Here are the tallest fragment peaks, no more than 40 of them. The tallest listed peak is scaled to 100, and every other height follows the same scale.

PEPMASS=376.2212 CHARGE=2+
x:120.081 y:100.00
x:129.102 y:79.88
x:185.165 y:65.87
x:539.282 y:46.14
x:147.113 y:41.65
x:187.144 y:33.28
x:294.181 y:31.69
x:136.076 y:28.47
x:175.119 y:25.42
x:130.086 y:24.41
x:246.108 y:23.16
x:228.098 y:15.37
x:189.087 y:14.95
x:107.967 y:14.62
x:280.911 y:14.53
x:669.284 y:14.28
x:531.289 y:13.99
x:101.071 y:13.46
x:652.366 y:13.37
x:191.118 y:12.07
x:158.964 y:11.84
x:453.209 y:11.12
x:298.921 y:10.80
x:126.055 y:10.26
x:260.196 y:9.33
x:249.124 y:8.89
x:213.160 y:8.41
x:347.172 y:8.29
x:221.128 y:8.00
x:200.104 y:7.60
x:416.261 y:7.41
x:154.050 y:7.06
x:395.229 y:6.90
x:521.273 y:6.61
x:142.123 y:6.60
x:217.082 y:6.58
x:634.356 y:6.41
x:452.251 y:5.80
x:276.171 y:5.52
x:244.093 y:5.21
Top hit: VLSGTFK (0.99)
Modified residues: none
Chemical formula: C35H58N8O10
Theoretical neutral mass: 750.4276 Da
Bond coverage: 6 of 6
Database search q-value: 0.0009
Observed mass: 750.428 Da
Ions assigned: 147.11 = y1; 294.18 = y2; 395.23 = y3; 452.25 = y4; 539.28 = y5; 652.37 = y6; 213.16 = b2; 129.10 = y1-18; 130.09 = y1-17; 276.17 = y2-18; 521.27 = y5-18; 634.36 = y6-18; 185.17 = a2; 221.13 = int(TF-28); 228.10 = int(SGT-18); 246.11 = int(SGT); 249.12 = int(TF); 120.08 = imm F

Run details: Source organism: Rattus norvegicus. Experimental condition: method: nanoLC-MS/MS, data-dependent acquisition, label-free. The digestion used trypsin.